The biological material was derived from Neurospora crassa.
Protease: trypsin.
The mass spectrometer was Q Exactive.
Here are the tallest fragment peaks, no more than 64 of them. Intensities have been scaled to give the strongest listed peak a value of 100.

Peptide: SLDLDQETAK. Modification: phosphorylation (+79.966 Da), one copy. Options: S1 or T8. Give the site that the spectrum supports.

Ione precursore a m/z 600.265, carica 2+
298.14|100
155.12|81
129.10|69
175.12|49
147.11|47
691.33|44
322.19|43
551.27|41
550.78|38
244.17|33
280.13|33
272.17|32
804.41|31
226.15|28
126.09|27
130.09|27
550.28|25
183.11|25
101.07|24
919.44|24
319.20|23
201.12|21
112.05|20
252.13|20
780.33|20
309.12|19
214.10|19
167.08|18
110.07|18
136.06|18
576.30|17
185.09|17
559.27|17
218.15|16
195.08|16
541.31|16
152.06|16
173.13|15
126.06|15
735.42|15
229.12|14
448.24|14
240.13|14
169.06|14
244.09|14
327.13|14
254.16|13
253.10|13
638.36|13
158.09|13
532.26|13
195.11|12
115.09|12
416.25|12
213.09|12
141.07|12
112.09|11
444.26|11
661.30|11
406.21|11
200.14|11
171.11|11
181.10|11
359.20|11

The assignment to S1 agrees with y6 at 691.33, y7 at 804.41 and y8 at 919.44, while the assignment to T8 does not. Site assignment: S1 (S[Phospho]LDLDQETAK).

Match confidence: 99%
Fragment annotation: 101.07 (immonium Q), 129.10 (y1-H2O), 130.09 (y1-NH3), 147.11 (y1), 183.11 (b2-H3PO4), 200.14 (y2-H2O), 201.12 (y2-NH3), 218.15 (y2), 253.10 (a2), 298.14 (b3-H3PO4), 319.20 (y3), 448.24 (y4), 551.27 (precursor-H3PO4(2+)), 559.27 (y5-NH3), 576.30 (y5), 691.33 (y6), 804.41 (y7), 919.44 (y8)